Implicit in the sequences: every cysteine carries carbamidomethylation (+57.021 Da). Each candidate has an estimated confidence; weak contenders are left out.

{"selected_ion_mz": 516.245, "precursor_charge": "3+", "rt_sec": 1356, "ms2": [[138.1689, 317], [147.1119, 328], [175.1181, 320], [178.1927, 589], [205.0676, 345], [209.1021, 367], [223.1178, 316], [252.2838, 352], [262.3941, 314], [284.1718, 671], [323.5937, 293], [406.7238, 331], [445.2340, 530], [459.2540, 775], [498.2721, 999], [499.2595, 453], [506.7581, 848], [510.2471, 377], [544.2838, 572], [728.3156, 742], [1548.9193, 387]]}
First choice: HVAHSSSLDDVDHK
Assignment confidence: highly likely, 90%
PTMs: none; Elemental formula: C64H99N21O24; Share of listed intensity explained: 39%; Protein match: Stromal interaction molecule 1 (STIM1, Q13586); Location: 395-408; Species: Homo sapiens; Neutral mass: 1545.713 Da; Peptide ends: one end was not made by the enzyme
Fragment assignments:
147.1119: y1
223.1178: b4++
284.1718: y2
445.2340: b4
498.2721: y4
510.2471: p-H2O+++
728.3156: y6

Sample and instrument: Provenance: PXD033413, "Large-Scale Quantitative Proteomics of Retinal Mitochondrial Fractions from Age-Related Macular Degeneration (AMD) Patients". Sample organism: Homo sapiens. Cleavage enzyme: trypsin. The mass spectrometer used for acquisition was Orbitrap Fusion Lumos.